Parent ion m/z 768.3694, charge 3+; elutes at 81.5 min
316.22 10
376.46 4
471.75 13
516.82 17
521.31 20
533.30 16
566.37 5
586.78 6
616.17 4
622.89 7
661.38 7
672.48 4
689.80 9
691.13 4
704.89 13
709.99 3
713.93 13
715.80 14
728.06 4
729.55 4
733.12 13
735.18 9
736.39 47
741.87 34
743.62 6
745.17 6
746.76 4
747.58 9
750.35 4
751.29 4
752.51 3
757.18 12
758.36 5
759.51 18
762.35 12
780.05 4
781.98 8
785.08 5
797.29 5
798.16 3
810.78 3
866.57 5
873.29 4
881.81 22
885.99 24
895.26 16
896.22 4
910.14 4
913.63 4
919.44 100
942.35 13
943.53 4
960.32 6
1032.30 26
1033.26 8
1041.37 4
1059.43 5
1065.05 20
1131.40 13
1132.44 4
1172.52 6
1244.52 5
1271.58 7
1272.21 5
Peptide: [TMT6plex]-AVSEEGASVLVHC[Carbamidomethyl]SDGWDR
Reliability: very strong, 99%
Other possibilities: none in contention
Backbone bonds with an ion: 11 of 18
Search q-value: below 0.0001
Protein: Phosphatidylinositol-3-phosphate phosphatase MTMR7 (Mtmr7, Q9Z2C9)
Position in protein: 326-344
Taxon: Mus musculus
Observed mass: 2302.086 Da
Ions assigned:
ion	m/z
y4	533.30
y6	735.18
y7	895.26
y8	1032.30
y8++	516.82
y9	1131.40
y9++	566.37
y10	1244.52
y10++	622.89
y11++	672.48
y12++	715.80
y13++	751.29
b4	616.17
b7	873.29
b8	960.32
b9	1059.43
b10	1172.52
b10++	586.78
b11	1271.58
b12++	704.89
b13++	785.08
b15++	885.99
b18++	1065.05
b8-H2O	942.35
b9-H2O++	521.31
precursor-H2O+++	762.35
y7 isotope	896.22
b8-H2O isotope	943.53
y8 isotope	1033.26
y9 isotope	1132.44

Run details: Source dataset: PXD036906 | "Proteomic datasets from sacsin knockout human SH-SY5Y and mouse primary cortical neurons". Organism: Mus musculus. The peptides come from proteins digested with trypsin. MS/MS fragmentation: CID. Expect fragment mass errors of up to 0.5 m/z.